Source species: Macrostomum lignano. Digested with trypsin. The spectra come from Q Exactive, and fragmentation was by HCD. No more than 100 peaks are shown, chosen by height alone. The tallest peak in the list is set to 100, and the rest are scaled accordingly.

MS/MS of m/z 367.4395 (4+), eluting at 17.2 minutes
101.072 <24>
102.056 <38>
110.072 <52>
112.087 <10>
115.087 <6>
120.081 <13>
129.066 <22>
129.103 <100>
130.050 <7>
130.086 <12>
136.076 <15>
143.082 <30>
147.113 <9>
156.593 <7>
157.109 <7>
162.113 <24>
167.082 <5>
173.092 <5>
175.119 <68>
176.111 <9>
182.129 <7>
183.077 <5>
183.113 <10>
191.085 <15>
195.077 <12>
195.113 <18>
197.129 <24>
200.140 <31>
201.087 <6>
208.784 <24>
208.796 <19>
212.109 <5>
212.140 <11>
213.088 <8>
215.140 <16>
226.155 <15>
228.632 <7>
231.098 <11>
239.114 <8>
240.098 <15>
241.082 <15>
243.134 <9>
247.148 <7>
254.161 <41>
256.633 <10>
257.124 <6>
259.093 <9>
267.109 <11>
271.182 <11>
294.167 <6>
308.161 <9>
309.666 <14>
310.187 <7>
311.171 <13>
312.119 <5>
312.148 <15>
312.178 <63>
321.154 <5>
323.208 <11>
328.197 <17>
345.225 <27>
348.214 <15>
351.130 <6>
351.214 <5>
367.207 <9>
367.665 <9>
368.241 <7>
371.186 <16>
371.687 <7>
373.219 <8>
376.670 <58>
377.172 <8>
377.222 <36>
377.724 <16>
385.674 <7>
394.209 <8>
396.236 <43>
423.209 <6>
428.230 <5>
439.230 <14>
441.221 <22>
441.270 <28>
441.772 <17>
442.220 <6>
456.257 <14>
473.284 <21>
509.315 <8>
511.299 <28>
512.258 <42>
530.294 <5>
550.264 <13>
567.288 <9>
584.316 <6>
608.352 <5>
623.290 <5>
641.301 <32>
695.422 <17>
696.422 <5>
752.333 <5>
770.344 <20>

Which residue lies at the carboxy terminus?
That is arginine (R).

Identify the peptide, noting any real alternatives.
1) KAQQQIEEAEHR, probability 99%

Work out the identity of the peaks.
- y1+ +R, 175.12
- y2+ +H, 312.18
- y2++, 156.59
- y3+ +E, 441.22
- y4+ +A, 512.26
- y4++, 256.63
- y5+ +E, 641.30
- y5++, 321.15
- y6+ +E, 770.34
- y6++, 385.67
- y10+++, 423.21
- b2+ +KA, 200.14
- b3+ +Q, 328.20
- b4+ +Q, 456.26
- b4++, 228.63
- b5+ +Q, 584.32
- y1-H2O+, 157.11
- y2-H2O+, 294.17
- y3-H2O++, 212.11
- y5-H2O+, 623.29
- y5-H2O++, 312.15
- y6-H2O+, 752.33
- y6-H2O++, 376.67
- b2-H2O+, 182.13
- b2-NH3+, 183.11
- b3-H2O+, 310.19
- b3-NH3+, 311.17
- b4-NH3+, 439.23
- b5-NH3+, 567.29
- immonium Q, 101.07
- immonium E, 102.06
- immonium H, 110.07
- immonium R-NH3, 112.09
- y6-H2O++ iso1, 377.17
- y3+ iso1, 442.22